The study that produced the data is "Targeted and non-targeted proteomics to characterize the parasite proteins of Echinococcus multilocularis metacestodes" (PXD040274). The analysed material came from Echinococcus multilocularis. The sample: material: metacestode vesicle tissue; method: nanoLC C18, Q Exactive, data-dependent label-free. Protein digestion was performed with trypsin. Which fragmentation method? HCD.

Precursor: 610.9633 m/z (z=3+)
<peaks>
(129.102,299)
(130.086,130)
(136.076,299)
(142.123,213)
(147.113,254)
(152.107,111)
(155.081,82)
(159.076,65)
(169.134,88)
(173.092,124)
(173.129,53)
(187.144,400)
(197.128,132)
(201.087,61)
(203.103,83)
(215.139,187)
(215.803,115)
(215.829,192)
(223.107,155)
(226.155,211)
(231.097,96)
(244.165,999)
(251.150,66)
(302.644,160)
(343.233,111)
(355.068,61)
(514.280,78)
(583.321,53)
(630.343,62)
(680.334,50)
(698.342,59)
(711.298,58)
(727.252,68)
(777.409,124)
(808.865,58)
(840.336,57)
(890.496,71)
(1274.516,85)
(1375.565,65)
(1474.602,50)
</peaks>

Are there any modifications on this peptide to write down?
Negative.

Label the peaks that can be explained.
147.113	y1
244.165	y2
343.233	y3
630.343	y6
777.409	y7
890.496	y8
514.280	y9++
808.865	y14++
215.139	b2
129.102	y1-H2O
130.086	y1-NH3
226.155	y2-H2O
197.128	b2-H2O
187.144	a2
159.076	SA internal
173.092	AE-CO internal
201.087	AE internal
203.103	TE-CO internal
231.097	TE internal
251.150	HL internal

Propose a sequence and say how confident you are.
  LTEESDEHLFSAEVPK - firm